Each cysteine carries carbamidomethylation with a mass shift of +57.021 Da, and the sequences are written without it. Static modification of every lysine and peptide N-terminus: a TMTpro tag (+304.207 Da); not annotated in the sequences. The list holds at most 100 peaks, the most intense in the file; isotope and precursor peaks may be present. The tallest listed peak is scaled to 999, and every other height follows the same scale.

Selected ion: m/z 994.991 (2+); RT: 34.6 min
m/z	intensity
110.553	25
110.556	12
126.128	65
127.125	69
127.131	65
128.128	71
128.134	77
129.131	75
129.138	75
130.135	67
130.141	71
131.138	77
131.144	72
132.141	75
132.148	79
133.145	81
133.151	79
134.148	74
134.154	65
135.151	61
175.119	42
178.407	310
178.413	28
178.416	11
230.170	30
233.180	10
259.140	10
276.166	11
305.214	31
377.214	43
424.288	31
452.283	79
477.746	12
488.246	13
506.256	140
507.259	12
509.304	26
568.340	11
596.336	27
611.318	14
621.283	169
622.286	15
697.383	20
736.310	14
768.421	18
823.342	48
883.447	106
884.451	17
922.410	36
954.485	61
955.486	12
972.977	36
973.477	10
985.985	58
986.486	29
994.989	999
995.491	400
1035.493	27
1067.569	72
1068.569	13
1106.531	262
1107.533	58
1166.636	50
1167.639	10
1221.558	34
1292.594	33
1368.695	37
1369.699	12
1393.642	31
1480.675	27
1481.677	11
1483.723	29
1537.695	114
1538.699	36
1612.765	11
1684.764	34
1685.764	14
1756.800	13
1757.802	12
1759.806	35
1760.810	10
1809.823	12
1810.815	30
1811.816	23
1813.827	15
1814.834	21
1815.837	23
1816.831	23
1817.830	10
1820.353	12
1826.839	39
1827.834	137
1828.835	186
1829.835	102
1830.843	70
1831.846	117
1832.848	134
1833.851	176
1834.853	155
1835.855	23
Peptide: FGSTADALVSDDETTR
Probability correct: 99%
Modified residues: only the fixed ones
Calculated monoisotopic mass: 1987.9659 Da
Intensity explained: 71%
Bonds covered: 15 of 15
Protein match: Transport and Golgi organization protein 1 homolog (MIA3, Q5JRA6)
Position in protein: 279-294
Species: Homo sapiens
Observed mass: 1987.967 Da
Order not fixed by the main ion series: none
Labelled peaks: {"175.119": "y1", "276.166": "y2", "377.214": "y3", "506.256": "y4", "621.283": "y5", "736.310": "y6", "823.342": "y7", "922.410": "y8", "1035.493": "y9", "1106.531": "y10", "1221.558": "y11", "1292.594": "y12", "1393.642": "y13", "1480.675": "y14", "1537.695": "y15", "452.283": "b1", "509.304": "b2", "596.336": "b3", "697.383": "b4", "768.421": "b5", "883.447": "b6", "954.485": "b7", "1067.569": "b8", "1166.636": "b9", "1368.695": "b11", "1483.723": "b12", "1612.765": "b13", "259.140": "y2-NH3", "488.246": "y4-H2O", "424.288": "a1", "568.340": "a3", "985.985": "precursor-H2O^2", "994.989": "precursor^2", "305.214": "cleaved tag", "126.128": "tag reporter", "127.125": "tag reporter", "127.131": "tag reporter", "128.128": "tag reporter", "128.134": "tag reporter", "129.131": "tag reporter", "129.138": "tag reporter", "130.135": "tag reporter", "130.141": "tag reporter", "131.138": "tag reporter", "131.144": "tag reporter", "132.141": "tag reporter", "132.148": "tag reporter", "133.145": "tag reporter", "133.151": "tag reporter", "134.148": "tag reporter", "134.154": "tag reporter", "135.151": "tag reporter", "507.259": "y4 M+1", "622.286": "y5 M+1", "884.451": "b6 M+1", "955.486": "b7 M+1", "986.486": "precursor-H2O^2 M+1", "995.491": "precursor^2 M+1", "1068.569": "b8 M+1", "1107.533": "y10 M+1", "1167.639": "b9 M+1", "1369.699": "b11 M+1", "1481.677": "y14 M+1", "1538.699": "y15 M+1"}

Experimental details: Sample origin: Homo sapiens. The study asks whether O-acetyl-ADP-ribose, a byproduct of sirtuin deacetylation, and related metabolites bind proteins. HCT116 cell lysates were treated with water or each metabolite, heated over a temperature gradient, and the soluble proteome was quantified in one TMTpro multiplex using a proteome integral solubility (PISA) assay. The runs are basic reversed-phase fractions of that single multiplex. Recorded for this sample: strain: HCT116; material: cell lysate; extract: soluble fraction after 48-58 °C heat gradient; multiplexed treatments: water control, O-acetyl-ADP-ribose, ADP-ribose, nicotinamide, NAD, AMP (1 mM each). For digestion, trypsin was used. Fragment spectra were generated by HCD and measured on Orbitrap Fusion Lumos.